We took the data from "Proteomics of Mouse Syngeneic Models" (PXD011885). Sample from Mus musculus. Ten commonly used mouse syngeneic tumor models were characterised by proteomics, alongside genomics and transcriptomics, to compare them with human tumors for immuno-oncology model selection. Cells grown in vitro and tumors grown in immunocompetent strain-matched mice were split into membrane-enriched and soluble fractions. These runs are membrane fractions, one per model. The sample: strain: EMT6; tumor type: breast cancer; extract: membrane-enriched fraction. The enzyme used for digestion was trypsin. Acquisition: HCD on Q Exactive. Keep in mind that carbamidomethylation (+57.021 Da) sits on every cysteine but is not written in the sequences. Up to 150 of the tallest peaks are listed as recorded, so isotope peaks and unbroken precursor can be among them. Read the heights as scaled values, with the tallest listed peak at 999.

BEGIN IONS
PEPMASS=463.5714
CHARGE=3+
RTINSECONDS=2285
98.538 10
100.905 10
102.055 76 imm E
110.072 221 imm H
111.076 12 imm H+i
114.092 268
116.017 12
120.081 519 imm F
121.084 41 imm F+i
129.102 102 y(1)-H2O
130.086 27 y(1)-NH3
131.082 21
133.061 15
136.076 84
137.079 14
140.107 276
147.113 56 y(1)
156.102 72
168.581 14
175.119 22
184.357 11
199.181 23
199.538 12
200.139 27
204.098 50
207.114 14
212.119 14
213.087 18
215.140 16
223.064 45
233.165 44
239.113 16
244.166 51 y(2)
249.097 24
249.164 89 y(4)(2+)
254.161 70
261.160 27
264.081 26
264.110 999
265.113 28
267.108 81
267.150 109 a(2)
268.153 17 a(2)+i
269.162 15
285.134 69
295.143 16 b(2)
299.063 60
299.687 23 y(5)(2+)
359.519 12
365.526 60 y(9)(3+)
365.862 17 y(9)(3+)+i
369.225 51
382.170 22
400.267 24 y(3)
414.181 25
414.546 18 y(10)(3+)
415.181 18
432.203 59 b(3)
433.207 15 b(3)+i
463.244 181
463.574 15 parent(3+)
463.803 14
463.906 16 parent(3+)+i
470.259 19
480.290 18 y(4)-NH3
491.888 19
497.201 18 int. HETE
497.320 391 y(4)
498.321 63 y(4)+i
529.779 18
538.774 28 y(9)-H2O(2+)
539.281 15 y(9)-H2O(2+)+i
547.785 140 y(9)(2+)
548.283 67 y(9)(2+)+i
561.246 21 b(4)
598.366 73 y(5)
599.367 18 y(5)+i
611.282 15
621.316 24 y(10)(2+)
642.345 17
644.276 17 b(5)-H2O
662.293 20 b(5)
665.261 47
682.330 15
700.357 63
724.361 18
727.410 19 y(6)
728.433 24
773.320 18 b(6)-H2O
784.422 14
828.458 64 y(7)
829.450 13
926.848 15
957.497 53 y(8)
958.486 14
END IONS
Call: FFHETETPRPK - very strong
Mods: none
Monoisotopic mass: 1387.6884 Da
Precursor mass error: +2.8 ppm
Matched intensity: 46%
Cleavages seen: 10 of 10
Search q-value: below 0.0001
From protein: NADH dehydrogenase [ubiquinone] 1 alpha subcomplex subunit 6 (Ndufa6, Q9CQZ5)
Position in protein: 109-119
Taxon: Mus musculus
Neutral mass: 1387.692 Da